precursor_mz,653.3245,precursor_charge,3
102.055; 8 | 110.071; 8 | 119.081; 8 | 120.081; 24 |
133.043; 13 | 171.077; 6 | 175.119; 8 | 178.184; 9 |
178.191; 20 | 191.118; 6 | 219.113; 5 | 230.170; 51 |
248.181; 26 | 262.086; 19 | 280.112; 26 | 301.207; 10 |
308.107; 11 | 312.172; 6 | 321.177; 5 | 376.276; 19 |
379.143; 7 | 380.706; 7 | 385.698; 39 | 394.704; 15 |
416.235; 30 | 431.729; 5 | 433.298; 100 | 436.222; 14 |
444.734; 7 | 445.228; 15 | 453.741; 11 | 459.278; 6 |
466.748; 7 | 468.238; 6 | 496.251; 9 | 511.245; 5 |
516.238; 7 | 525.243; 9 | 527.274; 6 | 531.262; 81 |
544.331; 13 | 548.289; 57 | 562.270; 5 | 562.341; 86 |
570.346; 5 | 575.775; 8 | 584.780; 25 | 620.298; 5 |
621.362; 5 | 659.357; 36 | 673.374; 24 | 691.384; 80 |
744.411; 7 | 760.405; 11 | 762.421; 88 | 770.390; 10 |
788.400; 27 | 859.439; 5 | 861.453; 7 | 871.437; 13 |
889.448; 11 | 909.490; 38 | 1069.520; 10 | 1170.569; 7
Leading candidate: ADDK[TMT6plex]ETC[Carbamidomethyl]FAEEGK[TMT6plex], 99%
Modifications: a TMT 6/10/11-plex tag on K4, carbamidomethylation on C7 and a TMT 6/10/11-plex tag on K13
Calculated mass: 1956.9505 Da
Precursor mass error: +0.6 ppm
Intensity explained: 68%
Precursor neutral mass: 1956.952 Da
Residues whose order the peaks leave open: A1-K4
Peak annotations: 102.055 immonium E, 120.081 immonium F, 133.043 immonium C(cam), 191.118 internal-FA-CO, 219.113 internal-FA, 230.170 tag ion, 262.086 internal-TC[Carbamidomethyl], 280.112 internal-C[Carbamidomethyl]F-CO, 308.107 internal-C[Carbamidomethyl]F, 321.177 b4-H2O++, 376.276 y1, 379.143 internal-C[Carbamidomethyl]FA, 385.698 b5-H2O++, 394.704 b5++, 433.298 y2, 436.222 b6-H2O++, 445.228 b6++, 516.238 b7-H2O++, 525.243 b7++, 544.331 y3-H2O, 562.341 y3, 659.357 b4, 673.374 y4-H2O, 691.384 y4, 744.411 y5-H2O, 760.405 a5, 762.421 y5, 770.390 b5-H2O, 788.400 b5, 861.453 a6, 871.437 b6-H2O, 889.448 b6, 909.490 y6, 1069.520 y7, 1170.569 y8

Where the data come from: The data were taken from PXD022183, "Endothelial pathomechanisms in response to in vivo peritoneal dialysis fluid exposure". Species: Homo sapiens. Digestion: trypsin. Which instrument and fragmentation? Q Exactive and HCD.